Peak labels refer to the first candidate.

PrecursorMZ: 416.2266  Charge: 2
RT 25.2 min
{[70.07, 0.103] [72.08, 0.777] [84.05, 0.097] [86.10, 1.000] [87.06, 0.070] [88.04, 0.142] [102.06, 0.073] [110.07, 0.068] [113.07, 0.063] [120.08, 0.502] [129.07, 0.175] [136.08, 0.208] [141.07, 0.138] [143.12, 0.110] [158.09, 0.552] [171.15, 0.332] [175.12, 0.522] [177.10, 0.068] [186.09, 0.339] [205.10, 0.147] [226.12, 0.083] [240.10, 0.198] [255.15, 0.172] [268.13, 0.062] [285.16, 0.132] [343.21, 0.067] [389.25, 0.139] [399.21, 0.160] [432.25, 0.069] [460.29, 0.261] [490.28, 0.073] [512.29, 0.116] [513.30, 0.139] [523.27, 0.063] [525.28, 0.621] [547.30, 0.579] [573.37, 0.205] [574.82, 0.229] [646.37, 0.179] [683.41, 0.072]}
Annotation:
175.12,y1+
343.21,y3+
490.28,y4+
547.30,y5+
646.37,y6+
186.09,b2+
285.16,b3+
255.15,y2-NH3+
268.13,b3-NH3+
87.06,a1+
158.09,a2+
177.10,internal GF-CO
205.10,internal GF
70.07,P immonium
72.08,V immonium
120.08,F immonium
Top hit: NAVGFAPR
Confidence: 99%
Mods: none
Molecular formula: C37H58N12O10
Calculated mass: 830.4399 Da
Share of listed intensity explained: 48%
Backbone bonds with an ion: 5 of 7
Residues the ladder does not order: N1-A2, A6-P7

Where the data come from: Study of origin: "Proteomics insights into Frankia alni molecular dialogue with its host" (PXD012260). Taxon: Frankia alni ACN14a. Experimental condition: strain: ACN14a. Proteins were cut into peptides with trypsin. For these measurements the instrument was Q Exactive.